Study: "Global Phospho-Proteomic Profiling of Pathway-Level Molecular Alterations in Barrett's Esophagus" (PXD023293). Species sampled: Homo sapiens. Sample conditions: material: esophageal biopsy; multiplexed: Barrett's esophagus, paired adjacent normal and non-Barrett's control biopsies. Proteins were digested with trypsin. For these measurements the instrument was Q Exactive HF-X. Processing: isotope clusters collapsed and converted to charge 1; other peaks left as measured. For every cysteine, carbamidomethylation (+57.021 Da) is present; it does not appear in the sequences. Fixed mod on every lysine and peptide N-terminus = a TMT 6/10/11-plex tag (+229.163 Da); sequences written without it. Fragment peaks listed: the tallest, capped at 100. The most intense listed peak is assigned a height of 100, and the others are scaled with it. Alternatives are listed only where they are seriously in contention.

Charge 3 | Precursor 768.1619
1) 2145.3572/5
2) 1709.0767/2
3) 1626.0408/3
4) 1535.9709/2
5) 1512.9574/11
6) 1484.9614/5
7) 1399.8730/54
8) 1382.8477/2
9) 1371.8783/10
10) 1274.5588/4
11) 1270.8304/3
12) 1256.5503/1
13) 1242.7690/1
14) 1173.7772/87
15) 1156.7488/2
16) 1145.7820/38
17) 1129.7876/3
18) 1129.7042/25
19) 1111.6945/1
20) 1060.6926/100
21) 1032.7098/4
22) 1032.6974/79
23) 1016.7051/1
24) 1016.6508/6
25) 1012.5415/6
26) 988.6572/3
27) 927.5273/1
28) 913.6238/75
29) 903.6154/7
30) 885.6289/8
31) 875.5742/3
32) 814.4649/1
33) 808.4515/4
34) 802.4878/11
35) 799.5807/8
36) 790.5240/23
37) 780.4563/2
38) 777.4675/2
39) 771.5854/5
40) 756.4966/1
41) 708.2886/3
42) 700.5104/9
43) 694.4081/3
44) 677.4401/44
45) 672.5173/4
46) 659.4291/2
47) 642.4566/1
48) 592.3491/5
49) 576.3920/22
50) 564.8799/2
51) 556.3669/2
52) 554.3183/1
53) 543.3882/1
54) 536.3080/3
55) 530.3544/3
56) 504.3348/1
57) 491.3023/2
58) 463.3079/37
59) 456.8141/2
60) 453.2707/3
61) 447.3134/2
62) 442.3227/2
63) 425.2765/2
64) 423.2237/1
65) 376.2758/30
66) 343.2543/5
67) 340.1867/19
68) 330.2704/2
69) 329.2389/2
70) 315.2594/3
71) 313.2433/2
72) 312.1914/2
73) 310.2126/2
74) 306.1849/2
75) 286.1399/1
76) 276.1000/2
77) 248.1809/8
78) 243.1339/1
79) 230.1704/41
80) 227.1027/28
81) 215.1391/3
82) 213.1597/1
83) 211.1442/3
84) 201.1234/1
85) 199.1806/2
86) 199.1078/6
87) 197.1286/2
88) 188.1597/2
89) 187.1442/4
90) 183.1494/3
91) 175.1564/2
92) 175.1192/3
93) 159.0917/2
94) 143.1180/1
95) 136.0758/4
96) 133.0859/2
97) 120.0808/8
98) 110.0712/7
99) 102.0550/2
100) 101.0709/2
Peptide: LKVNFLPEIITLSK, 99%
Modifications: only the fixed ones; Formula: C101[13C]12H191N20[15N]3O26; Matched intensity: 85%; Backbone bonds with an ion: 13 of 13; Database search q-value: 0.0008; Species: Homo sapiens; Precursor neutral mass: 2301.464 Da; Residues whose order the peaks leave open: none
Annotated peaks:
y1 +K: 376.2758
y2 +S: 463.3079
y3 +L: 576.3920
y4 +T: 677.4401
y5 +I: 790.5240
y6 +I: 903.6154
y8 +PE: 1129.7042
b1 +L: 343.2543
b2 +K: 700.5104
b3 +V: 799.5807
b4 +N: 913.6238
b5 +F: 1060.6926
b6 +L: 1173.7772
b7 +P: 1270.8304
b8 +E: 1399.8730
b9 +I: 1512.9574
b10 +I: 1626.0408
y4-18: 659.4291
y8-18: 1111.6945
b6-17: 1156.7488
b8-17: 1382.8477
b11-18: 1709.0767
a1: 315.2594
a2: 672.5173
a3: 771.5854
a4: 885.6289
a5: 1032.6974
a6: 1145.7820
a8: 1371.8783
a9: 1484.9614
LP-28 internal: 183.1494
IT-28 internal: 187.1442
IT-18 internal: 197.1286
PE-28 internal: 199.1078
LS internal: 201.1234
LP internal: 211.1442
IT internal: 215.1391
PE internal: 227.1027
EI internal: 243.1339
LPE internal: 340.1867
LPEI internal: 453.2707
PEIIT internal: 554.3183
E immonium: 102.0550
F immonium: 120.0808
whole tag: 230.1704